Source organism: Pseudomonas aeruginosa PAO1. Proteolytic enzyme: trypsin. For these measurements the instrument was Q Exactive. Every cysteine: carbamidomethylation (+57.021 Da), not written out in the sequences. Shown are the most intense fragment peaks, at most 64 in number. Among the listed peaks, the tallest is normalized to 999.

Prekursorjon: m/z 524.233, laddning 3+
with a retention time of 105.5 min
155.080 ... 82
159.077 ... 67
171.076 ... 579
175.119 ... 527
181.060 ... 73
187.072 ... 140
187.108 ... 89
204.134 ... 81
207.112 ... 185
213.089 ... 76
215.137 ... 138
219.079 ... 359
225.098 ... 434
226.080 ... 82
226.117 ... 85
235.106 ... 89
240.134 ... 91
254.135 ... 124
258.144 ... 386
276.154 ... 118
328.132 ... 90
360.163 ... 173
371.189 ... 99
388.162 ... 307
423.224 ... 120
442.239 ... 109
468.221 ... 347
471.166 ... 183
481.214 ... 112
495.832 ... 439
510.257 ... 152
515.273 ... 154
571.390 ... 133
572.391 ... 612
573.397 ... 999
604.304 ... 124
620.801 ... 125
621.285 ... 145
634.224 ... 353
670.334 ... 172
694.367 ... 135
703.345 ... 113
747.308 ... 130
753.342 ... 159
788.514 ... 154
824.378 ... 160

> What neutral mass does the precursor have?
Take the m/z, subtract 1.00728, multiply what remains by 3, and you get 1569.677 Da.

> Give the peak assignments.
a2 219.079 | y2-H2O 258.144 | y2 276.154 | int SHY 388.162 | y3 423.224 | b4 471.166 | y4 510.257 | y5-NH3 621.285 | b5 634.224 | b6 747.308 | y6 753.342 | y7 824.378

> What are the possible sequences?
1. DMSHYIADQSFEK (very high, 99%)

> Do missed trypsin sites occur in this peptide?
Zero.

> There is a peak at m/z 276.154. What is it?
m/z 276.154 = y2; the last 2 residues (EK), charge 1+.

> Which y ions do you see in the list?
y2, y3, y4, y6 and y7.